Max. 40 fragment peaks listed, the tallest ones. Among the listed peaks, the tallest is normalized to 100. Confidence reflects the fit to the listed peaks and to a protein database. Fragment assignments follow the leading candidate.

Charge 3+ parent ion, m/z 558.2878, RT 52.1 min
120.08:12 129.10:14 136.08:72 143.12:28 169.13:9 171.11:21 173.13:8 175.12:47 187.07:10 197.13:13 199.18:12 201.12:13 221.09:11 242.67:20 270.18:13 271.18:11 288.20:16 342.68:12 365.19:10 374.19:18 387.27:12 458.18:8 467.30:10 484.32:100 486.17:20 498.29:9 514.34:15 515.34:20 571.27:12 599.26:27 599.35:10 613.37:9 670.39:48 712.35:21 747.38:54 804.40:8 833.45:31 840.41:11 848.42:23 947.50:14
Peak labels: 175.12 y1 | 288.20 y2 | 387.27 y3 | 484.32 y4 | 242.67 y4^2+ | 613.37 y5 | 670.39 y6 | 833.45 y7 | 486.17 b4 | 599.26 b5 | 712.35 b6 | 840.41 b7 | 271.18 y2-NH3 | 467.30 y4-NH3 | 458.18 a4 | 571.27 a5 | 169.13 int(PV-CO) | 187.07 int(GE) | 197.13 int(PV) | 221.09 int(YG) | 365.19 int(NHL) | 136.08 immonium Y
Shortlist:
1) SM[+15.9949]NHLLQYGEPVIR (0.99)
PTMs: oxidation on M2
Calculated monoisotopic mass: 1671.8403 Da
Error: +0.8 ppm
Backbone bonds with an ion: 10 of 13
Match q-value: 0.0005
From protein: Psmd2 protein (PTSG_07610, F2UH94)
Location: 662-675
Measured neutral mass: 1671.842 Da
Residues the ladder does not order: S1-H4

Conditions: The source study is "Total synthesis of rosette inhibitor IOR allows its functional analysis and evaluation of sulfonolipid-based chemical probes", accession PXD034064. The peptides come from proteins digested with trypsin.